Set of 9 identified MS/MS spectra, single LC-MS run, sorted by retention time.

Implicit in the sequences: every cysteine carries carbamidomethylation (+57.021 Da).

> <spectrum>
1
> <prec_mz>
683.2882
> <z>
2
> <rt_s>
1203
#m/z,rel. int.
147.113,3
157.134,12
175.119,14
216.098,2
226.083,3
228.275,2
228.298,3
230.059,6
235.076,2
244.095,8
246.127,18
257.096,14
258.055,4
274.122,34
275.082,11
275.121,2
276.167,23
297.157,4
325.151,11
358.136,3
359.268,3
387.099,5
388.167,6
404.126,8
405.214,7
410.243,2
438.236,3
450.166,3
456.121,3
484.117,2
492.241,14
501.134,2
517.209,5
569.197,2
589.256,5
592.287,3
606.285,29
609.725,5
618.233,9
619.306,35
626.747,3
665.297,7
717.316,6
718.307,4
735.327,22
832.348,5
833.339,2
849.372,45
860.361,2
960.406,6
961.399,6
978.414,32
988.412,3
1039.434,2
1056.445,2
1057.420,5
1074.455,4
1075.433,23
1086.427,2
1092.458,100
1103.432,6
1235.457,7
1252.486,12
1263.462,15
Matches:
* LCNENENSETR | 99%
Modifications: only the fixed ones | Monoisotopic mass: 1364.5627 Da
Annotated peaks:
175.119  y1
216.098  internal-NE-CO
226.083  internal-NE-H2O
244.095  internal-NE
246.127  a2
274.122  b2
275.082  internal-CN
276.167  y2
358.136  internal-NEN
388.167  b3
404.126  internal-CNE
405.214  y3
492.241  y4
517.209  b4
589.256  y5-NH3
606.285  y5
618.233  y10-NH3^2
626.747  y10^2
717.316  y6-H2O
718.307  y6-NH3
735.327  y6
832.348  y7-NH3
849.372  y7
960.406  y8-H2O
978.414  y8
1074.455  y9-H2O
1075.433  y9-NH3
1092.458  y9
1235.457  y10-NH3
1252.486  y10

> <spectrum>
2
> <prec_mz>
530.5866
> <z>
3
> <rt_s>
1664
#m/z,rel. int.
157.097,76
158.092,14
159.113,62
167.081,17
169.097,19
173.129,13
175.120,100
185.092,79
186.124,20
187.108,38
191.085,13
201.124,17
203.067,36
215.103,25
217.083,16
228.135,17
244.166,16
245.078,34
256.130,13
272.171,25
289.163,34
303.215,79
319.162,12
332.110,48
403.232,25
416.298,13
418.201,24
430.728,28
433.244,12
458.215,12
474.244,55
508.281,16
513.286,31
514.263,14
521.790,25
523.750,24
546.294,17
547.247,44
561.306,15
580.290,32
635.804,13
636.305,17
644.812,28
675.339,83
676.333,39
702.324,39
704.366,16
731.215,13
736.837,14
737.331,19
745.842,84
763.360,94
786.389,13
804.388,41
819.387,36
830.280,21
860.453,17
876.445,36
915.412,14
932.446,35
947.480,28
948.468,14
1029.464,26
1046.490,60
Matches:
* VSDELNQEKEENR | 99%
Modifications: none | Monoisotopic mass: 1588.7329 Da
Annotated peaks:
158.092  y1-NH3
159.113  a2
169.097  b2-H2O
175.120  y1
187.108  b2
203.067  internal-SD
217.083  internal-DE-CO
228.135  internal-LN
245.078  internal-DE
289.163  y2
332.110  internal-SDE
418.201  y3
458.215  y7-NH3^2
523.750  y8^2
547.247  y4
580.290  y9^2
635.804  y10-H2O^2
636.305  y10-NH3^2
644.812  y10^2
675.339  y5
702.324  y11^2
736.837  y12-H2O^2
737.331  y12-NH3^2
745.842  y12^2
804.388  y6
915.412  b8
932.446  y7
1029.464  y8-NH3
1046.490  y8

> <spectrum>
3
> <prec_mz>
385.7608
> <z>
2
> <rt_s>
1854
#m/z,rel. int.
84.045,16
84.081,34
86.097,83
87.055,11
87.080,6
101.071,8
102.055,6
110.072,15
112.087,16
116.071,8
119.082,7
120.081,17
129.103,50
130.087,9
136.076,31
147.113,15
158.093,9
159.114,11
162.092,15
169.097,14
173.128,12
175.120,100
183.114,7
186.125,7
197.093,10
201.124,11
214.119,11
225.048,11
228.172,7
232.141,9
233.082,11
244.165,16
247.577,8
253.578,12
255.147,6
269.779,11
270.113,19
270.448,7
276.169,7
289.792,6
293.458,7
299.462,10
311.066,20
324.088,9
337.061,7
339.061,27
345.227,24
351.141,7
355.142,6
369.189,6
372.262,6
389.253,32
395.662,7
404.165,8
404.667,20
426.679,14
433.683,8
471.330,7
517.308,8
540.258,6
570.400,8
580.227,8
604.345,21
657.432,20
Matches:
* LSVVKPK | 99%
Modifications: none | Monoisotopic mass: 769.5062 Da
Annotated peaks:
84.081  imm(K-NH3)
86.097  imm(L/I)
129.103  y1-H2O
130.087  y1-NH3
147.113  y1
173.128  a2
183.114  b2-H2O
201.124  b2
244.165  y2
372.262  y3
471.330  y4
570.400  y5
657.432  y6

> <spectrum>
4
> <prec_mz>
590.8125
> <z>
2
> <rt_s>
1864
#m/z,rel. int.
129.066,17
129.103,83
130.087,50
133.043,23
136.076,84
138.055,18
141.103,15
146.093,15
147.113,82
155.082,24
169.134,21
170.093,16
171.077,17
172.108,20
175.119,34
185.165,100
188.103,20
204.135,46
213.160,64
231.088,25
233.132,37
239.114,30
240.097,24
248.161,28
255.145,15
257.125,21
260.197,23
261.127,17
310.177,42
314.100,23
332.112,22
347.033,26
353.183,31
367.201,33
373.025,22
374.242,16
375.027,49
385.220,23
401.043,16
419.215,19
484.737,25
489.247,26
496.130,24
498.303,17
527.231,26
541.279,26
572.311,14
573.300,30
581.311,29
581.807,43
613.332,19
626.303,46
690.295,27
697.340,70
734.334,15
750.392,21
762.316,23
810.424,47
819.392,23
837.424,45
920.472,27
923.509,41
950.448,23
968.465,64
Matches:
* VLMSHDIHTK | 99%
Modifications: none | Monoisotopic mass: 1179.6070 Da
Annotated peaks:
129.103  y1-H2O
130.087  y1-NH3
147.113  y1
185.165  a2
213.160  b2
248.161  y2
385.220  y3
419.215  y7^2
484.737  y8^2
498.303  y4
541.279  y9^2
581.807  precursor-H2O^2
613.332  y5
750.392  y6
837.424  y7
950.448  y8-H2O
968.465  y8
Likely also present: QQLLAHANER, 2+, precursor 590.32. Ions: y1 175.119, b2 257.125, y5 626.303, y6 697.340, y7 810.424, y8 923.509

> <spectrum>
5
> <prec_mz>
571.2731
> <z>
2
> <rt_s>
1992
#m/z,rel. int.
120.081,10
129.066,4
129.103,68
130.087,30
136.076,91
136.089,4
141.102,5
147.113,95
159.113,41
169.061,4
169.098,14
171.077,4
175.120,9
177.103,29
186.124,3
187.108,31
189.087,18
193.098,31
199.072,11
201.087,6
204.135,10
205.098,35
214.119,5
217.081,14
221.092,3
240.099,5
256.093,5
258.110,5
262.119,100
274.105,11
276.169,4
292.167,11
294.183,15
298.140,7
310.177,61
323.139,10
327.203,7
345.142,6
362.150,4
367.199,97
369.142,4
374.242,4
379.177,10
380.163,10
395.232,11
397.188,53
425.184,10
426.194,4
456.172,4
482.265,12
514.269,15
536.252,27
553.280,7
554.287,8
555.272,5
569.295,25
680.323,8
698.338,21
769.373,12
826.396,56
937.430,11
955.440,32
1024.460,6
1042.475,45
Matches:
* VSEGAESSTFK | 99%
Modifications: none | Monoisotopic mass: 1140.5299 Da
Annotated peaks:
120.081  imm(F)
129.103  y1-H2O
130.087  y1-NH3
147.113  y1
159.113  a2
169.098  b2-H2O
187.108  b2
240.099  internal-EGA-H2O
256.093  internal-SEG-H2O
258.110  internal-EGA
274.105  internal-SEG
276.169  y2-H2O
294.183  y2
298.140  b3-H2O
345.142  internal-SEGA
395.232  y3
482.265  y4
569.295  y5
680.323  y6-H2O
698.338  y6
769.373  y7
826.396  y8
937.430  y9-H2O
955.440  y9
1024.460  y10-H2O
1042.475  y10

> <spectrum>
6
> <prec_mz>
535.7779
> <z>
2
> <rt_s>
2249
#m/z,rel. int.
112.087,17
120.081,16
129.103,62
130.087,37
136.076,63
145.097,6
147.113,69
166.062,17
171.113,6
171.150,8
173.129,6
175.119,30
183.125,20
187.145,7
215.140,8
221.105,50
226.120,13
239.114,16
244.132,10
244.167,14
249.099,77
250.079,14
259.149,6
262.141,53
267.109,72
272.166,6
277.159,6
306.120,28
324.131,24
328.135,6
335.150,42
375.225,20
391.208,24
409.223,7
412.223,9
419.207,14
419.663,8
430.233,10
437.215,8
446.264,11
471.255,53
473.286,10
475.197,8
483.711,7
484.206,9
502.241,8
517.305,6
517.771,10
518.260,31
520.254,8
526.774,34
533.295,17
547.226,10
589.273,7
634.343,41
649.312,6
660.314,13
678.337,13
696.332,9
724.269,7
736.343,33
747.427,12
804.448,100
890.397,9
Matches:
* EHGITSALDK | 99%
Modifications: none | Monoisotopic mass: 1069.5404 Da
Annotated peaks:
129.103  y1-H2O
130.087  y1-NH3
147.113  y1
171.113  internal-GI
187.145  internal-IT-CO
215.140  internal-IT
239.114  a2
244.132  y2-H2O
249.099  b2-H2O
262.141  y2
267.109  b2
306.120  b3-H2O
324.131  b3
375.225  y3
409.223  a4
419.207  b4-H2O
437.215  b4
446.264  y4
471.255  y9^2
520.254  b5-H2O
526.774  precursor-H2O^2
533.295  y5
634.343  y6
696.332  b7
747.427  y7
804.448  y8

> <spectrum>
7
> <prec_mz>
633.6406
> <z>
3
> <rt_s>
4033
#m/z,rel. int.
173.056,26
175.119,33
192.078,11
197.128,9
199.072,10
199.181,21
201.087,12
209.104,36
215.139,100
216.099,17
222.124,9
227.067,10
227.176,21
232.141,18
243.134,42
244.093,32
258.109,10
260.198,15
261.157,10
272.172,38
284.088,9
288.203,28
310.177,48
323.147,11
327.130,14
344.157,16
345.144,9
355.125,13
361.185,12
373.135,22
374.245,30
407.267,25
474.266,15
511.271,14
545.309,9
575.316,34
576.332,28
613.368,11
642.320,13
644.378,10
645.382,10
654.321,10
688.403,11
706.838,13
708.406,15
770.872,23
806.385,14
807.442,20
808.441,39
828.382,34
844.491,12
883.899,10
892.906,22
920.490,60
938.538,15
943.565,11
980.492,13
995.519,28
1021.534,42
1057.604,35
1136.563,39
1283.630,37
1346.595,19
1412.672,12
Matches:
* TGDLGHVDEEGTLTIADR | 90%
Modifications: none | Monoisotopic mass: 1897.9017 Da
Annotated peaks:
175.119  y1
344.157  y3-NH3
361.185  y3
474.266  y4
575.316  y5
688.403  y6

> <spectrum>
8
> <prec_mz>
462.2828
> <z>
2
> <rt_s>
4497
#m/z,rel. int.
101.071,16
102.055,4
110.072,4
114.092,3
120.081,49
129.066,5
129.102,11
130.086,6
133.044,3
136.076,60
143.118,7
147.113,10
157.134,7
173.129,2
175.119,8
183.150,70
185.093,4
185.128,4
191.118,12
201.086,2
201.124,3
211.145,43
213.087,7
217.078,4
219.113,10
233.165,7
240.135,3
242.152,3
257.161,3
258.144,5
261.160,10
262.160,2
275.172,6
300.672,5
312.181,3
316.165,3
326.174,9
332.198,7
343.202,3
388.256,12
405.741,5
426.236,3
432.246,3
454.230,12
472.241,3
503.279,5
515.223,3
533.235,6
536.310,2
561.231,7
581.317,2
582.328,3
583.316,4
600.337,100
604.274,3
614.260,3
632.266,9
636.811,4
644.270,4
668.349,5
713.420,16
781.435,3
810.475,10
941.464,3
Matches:
* LPIPDLQK | 99%
Modifications: none | Monoisotopic mass: 922.5488 Da
Annotated peaks:
101.071  imm(Q)
129.102  y1-H2O
130.086  y1-NH3
147.113  y1
183.150  a2
185.093  internal-PD-CO
211.145  b2
213.087  internal-PD
242.152  internal-LQ
257.161  y2-H2O
258.144  y2-NH3
275.172  y2
300.672  y5^2
326.174  internal-IPD
388.256  y3
405.741  y7^2
454.230  internal-PDLQ
503.279  y4
536.310  b5
582.328  y5-H2O
583.316  y5-NH3
600.337  y5
713.420  y6
810.475  y7

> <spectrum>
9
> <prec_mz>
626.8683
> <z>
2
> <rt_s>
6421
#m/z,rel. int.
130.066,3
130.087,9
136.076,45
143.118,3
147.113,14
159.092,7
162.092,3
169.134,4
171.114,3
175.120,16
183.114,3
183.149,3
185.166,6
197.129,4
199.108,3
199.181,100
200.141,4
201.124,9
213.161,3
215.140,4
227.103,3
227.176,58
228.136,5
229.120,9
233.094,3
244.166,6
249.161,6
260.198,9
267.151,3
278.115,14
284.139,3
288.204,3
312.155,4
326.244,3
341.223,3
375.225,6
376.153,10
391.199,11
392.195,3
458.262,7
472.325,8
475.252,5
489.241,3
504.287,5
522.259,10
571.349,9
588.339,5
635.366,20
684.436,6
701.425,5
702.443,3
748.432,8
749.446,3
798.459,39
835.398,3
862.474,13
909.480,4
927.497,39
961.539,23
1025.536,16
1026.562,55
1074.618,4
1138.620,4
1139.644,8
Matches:
* LLVEYYALLR | 99%
Modifications: none | Monoisotopic mass: 1251.7227 Da
Annotated peaks:
136.076  imm(Y)
175.120  y1
185.166  internal-LV-CO
199.181  a2
201.124  internal-VE-CO
213.161  internal-LV
227.176  b2
229.120  internal-VE
288.204  y2
326.244  b3
472.325  y4
798.459  y6
909.480  y7-H2O
927.497  y7
1026.562  y8
1139.644  y9

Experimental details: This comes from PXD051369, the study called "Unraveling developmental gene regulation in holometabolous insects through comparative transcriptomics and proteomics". Material from Bombyx mori was analysed. Recorded for this sample: material: whole animal; time: pupa, day 3 post-pupation; stage: pupa. Enzymatic digestion was performed using trypsin. Instrument: Orbitrap Exploris 480; fragmentation: HCD.